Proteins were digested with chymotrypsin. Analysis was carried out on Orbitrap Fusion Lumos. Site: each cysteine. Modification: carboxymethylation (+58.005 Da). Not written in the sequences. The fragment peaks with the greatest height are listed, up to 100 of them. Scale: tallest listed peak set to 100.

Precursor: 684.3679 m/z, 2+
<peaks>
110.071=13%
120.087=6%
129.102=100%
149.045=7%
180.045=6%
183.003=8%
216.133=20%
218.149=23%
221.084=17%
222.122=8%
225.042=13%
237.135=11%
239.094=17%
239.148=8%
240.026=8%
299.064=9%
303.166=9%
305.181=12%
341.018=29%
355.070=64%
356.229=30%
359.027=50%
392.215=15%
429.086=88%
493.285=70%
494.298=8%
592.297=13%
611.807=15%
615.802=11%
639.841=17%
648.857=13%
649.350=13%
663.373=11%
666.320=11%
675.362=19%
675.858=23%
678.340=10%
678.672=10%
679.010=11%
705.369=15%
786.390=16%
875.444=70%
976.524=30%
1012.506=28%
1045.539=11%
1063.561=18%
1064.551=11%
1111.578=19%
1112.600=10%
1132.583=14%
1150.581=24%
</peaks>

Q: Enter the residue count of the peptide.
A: 13 residues long.

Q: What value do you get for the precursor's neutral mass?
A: A neutral mass of 1366.721 Da follows from (m/z − 1.00728) × 2.

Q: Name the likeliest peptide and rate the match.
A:
1. KQVHPDTGISSKA (99%)

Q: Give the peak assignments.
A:
110.07 Imm-H
216.13 int SK
218.15 y2+
237.14 int VH
239.15 b2-H2O+
303.17 int SSK
305.18 y3+
356.23 b3+
392.22 y4+
493.29 b4+
611.81 y12-NH3++
639.84 b12++
663.37 y7+
675.36 p-H2O++
675.86 p-NH3++
705.37 b6+
875.44 y9+
976.52 b9+
1012.51 y10+
1045.54 b10-H2O+
1063.56 b10+
1111.58 y11+
1132.58 b11-H2O+
1150.58 b11+

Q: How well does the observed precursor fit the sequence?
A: With a calculated m/z of 684.3675, the error comes to +0.6 ppm.

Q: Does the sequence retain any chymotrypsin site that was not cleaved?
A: Missed cleavages: none.